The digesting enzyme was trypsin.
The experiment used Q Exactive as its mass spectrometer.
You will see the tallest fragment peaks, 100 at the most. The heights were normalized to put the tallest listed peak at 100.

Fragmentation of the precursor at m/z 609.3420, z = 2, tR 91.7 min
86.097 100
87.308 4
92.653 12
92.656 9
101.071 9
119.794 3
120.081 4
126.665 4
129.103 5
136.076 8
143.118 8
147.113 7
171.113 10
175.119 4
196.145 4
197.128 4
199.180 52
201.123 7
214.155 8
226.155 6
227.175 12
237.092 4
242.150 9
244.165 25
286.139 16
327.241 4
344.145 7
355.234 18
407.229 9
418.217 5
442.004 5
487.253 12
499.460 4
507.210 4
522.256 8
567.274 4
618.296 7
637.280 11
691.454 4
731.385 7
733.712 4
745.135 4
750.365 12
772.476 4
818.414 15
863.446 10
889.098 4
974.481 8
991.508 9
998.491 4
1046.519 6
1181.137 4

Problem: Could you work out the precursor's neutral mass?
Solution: 1216.669 Da, i.e. (m/z − 1.00728) × 2.

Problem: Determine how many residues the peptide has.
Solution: Length: 10 residues.

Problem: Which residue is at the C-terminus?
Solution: Lysine [K].

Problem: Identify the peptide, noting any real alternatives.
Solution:
1) IIQLLDDYPK | 99%

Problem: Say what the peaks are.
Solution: 86.097 Imm-L/I, 101.071 Imm-Q, 129.103 y1-H2O, 136.076 Imm-Y, 147.113 y1, 199.180 a2, 214.155 internal IQ-CO, 226.155 y2-H2O, 227.175 b2, 242.150 internal IQ, 244.165 y2, 327.241 a3, 344.145 internal LDD, 355.234 b3, 407.229 y3, 487.253 y8-H2O++, 507.210 internal LDDY, 522.256 y4, 637.280 y5, 750.365 y6, 863.446 y7, 974.481 y8-NH3, 991.508 y8
Apparently also in the isolation window: VADISLAEWGR, 2+, precursor 608.82. Ions: 171.113 b2, 175.119 y1, 286.139 b3, 418.217 y3, 618.296 y5, 731.385 y6, 818.414 y7, 1046.519 y9